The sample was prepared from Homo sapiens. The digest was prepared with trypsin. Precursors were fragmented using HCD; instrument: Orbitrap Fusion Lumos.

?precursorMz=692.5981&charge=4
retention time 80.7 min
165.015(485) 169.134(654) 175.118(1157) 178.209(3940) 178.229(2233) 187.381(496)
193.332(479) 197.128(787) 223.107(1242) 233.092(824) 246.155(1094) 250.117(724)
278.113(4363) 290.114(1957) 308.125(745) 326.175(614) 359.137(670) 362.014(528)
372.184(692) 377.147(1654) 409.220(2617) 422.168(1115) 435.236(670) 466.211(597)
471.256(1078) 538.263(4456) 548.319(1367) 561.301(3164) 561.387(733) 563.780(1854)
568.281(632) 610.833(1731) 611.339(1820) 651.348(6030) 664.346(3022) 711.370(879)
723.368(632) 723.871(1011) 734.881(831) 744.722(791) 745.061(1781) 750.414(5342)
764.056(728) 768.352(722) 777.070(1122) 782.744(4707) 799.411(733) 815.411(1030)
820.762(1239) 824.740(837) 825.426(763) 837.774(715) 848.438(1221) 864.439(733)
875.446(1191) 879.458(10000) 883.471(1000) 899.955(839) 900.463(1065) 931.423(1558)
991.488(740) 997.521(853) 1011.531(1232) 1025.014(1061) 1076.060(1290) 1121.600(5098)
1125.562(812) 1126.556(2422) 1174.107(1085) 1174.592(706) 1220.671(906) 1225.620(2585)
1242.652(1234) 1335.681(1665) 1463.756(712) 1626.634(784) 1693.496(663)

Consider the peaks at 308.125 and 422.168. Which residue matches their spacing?
The observed gap, 114.043, agrees with the residue mass of asparagine (N), 114.043.

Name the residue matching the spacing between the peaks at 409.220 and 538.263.
The match is glutamate (E): gap 129.043, residue mass 129.043.

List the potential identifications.
GSYNPVTHIYTAQDVK[GG]EVIEYAR, secure, 99%

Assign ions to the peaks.
int PV-CO (169.13), y1 (175.12), int PV (197.13), y2 (246.16), int YN-CO (250.12), int YN (278.11), b3-H2O (290.11), b3 (308.13), y5^2 (326.18), y3 (409.22), b4 (422.17), int PVTH (435.24), int VK[GG]E (471.26), y4 (538.26), int PVTHI (548.32), y8^2 (561.30), y9^2 (610.83), y9^2 M+1 (611.34), y5 (651.35), y11-H2O^2 (723.37), y11-NH3^2 (723.87), y6 (750.41), y19^3 (782.74), y20^3 (820.76), y7 (879.46), y14^2 (899.96), y14^2 M+1 (900.46), y16^2 (1025.01), y8 (1121.60), y9 (1220.67), y10 (1335.68), y11 (1463.76)

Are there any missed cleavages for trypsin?
Count: 0.